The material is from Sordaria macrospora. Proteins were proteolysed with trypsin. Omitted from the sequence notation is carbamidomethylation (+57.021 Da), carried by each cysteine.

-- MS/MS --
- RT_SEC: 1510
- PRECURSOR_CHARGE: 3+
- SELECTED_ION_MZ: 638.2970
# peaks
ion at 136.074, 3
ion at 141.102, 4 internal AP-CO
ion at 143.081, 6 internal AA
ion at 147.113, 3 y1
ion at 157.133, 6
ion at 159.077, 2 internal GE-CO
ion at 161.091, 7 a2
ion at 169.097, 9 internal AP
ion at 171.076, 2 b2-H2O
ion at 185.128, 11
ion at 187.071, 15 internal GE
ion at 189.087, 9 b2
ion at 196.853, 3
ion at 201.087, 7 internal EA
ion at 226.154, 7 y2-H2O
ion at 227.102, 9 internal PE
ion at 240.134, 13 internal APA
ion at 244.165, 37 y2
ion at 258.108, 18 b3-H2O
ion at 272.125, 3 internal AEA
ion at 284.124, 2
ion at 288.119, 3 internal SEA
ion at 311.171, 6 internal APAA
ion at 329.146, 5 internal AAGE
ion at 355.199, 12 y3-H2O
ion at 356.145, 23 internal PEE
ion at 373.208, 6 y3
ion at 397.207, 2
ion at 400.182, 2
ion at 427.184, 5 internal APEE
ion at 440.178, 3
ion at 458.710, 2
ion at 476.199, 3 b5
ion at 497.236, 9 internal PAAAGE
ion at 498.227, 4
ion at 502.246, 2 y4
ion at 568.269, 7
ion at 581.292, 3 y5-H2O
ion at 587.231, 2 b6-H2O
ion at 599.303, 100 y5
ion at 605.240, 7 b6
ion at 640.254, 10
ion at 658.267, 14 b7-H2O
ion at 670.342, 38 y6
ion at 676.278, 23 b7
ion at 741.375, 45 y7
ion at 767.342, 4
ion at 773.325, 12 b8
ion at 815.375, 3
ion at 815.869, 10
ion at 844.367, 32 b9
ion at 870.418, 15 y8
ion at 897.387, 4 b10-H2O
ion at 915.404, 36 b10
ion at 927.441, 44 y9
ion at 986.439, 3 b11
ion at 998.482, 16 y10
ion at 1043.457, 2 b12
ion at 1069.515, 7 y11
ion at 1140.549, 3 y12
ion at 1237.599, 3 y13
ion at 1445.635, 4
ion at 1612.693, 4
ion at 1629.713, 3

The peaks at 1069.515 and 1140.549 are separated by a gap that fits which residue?
Delta = 71.034; match: alanine (A) (residue mass 71.037).

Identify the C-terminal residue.
Lysine [K].

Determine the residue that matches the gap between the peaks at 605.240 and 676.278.
The two peaks differ by 71.038; this matches alanine (A), residue mass 71.037.

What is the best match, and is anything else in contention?
#1 TSSEAEAPAAAGEAAPEEPK [98%]

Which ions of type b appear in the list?
b2, b5, b6, b7, b8, b9, b10, b11 and b12.

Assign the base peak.
m/z 599.303 is identified as y5, representing the last 5 residues (PEEPK), charge 1+.